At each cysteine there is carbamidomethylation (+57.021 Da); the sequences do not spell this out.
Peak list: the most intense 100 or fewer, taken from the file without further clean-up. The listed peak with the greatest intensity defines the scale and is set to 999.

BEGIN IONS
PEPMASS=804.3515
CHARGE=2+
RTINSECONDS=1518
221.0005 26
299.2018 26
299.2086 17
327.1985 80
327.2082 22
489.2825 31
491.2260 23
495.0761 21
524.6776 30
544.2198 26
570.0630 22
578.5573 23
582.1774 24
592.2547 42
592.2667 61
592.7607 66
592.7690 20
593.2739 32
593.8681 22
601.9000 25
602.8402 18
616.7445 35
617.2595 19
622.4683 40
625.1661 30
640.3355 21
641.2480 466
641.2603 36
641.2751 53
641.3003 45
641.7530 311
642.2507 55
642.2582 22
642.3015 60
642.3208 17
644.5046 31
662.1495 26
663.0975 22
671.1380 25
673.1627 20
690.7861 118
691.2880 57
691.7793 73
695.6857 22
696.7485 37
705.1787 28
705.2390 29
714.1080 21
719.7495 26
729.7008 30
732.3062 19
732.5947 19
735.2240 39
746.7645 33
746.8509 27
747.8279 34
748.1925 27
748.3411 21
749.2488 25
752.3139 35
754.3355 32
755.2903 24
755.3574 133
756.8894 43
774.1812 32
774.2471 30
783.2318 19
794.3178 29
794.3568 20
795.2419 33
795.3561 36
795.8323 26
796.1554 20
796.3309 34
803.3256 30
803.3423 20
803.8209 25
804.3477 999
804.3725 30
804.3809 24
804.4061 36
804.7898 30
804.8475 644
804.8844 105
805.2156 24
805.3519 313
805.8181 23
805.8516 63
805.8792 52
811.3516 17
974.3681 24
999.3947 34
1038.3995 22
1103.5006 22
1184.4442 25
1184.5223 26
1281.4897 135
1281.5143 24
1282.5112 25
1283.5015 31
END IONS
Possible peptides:
1. NLVPGES[Phospho]VY[Phospho]GEKR - probable, 90%
Formula: C63H104N18O27P2
Monoisotopic mass: 1606.6794 Da
Precursor mass error: +5.7 ppm
Matched intensity: 37%
Backbone bonds with an ion: 5 of 12
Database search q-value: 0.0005
Protein: rRNA 2'-O-methyltransferase fibrillarin (FBL, P22087)
Peak identities:
* 299.2086 = a3+
* 327.1985 = b3+
* 489.2825 = y4+
* 592.2667 = y10-H3PO4++
* 592.7690 = y10-H3PO4++ 13C
* 641.2480 = y10++
* 690.7861 = y11++
* 691.2880 = y11++ 13C
* 732.3062 = y5+
* 755.3574 = prec-H3PO4++
* 795.3561 = prec-H2O++
* 795.8323 = prec-NH3++
* 796.3309 = prec-NH3++ 13C
* 804.3477 = prec++
* 1184.4442 = y9+
* 1281.4897 = y10+

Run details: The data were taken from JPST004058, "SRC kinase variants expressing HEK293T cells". The sample was obtained from Homo sapiens. Recorded for this sample: strain: HEK293T; material: cell lysate; extract: TiO2 phosphopeptide enrichment. Protein digestion was performed with trypsin.